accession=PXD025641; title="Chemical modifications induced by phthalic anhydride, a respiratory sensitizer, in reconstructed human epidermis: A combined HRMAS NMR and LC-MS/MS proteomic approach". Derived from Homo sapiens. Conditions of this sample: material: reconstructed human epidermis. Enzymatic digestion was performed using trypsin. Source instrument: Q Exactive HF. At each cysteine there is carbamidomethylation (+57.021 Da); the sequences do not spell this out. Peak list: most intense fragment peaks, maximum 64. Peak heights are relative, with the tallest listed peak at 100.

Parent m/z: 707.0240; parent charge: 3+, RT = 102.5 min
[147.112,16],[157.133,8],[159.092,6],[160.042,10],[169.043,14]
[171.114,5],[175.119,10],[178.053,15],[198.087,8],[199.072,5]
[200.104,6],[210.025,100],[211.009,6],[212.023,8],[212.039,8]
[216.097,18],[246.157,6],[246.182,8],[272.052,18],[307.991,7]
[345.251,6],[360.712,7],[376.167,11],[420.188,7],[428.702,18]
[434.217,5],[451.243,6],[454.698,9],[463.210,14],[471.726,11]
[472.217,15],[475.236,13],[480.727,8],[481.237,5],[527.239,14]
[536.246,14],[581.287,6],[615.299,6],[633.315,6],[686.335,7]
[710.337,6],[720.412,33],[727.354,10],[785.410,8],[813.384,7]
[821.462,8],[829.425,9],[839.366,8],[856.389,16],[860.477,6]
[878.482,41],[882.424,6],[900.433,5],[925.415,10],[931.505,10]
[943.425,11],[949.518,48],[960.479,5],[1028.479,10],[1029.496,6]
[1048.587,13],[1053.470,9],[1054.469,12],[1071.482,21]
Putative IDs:
#1 R[+0.9840]GHVFEESQVAGTPMFVVK [0.90]
PTMs: citrullination on R1
Molecular formula: C95H147N25O28S
Mass error: -3.1 ppm
Matched intensity: 57%
Bonds covered: 12 of 18
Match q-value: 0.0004
Protein: Elongation factor 2 (EEF2, P13639)
Protein's organism: Homo sapiens
Order not shown by the fragments: R1-V4, F5-E6, P14-F16
Identified fragments:
  147.112 y1
  246.182 y2
  345.251 y3
  720.412 y6
  360.712 y6++
  821.462 y7
  878.482 y8
  949.518 y9
  1048.587 y10
  451.243 b4
  727.354 b6
  856.389 b7
  428.702 b7++
  943.425 b8
  472.217 b8++
  1071.482 b9
  536.246 b9++
  860.477 y8-H2O
  931.505 y9-H2O
  198.087 b2-NH3
  434.217 b4-NH3
  581.287 b5-NH3
  839.366 b7-NH3
  420.188 b7-NH3++
  925.415 b8-H2O
  463.210 b8-H2O++
  1053.470 b9-H2O
  1054.469 b9-NH3
  527.239 b9-H2O++
  171.114 internal VA
  216.097 internal SQ
  376.167 internal PMF
  475.236 internal PMFV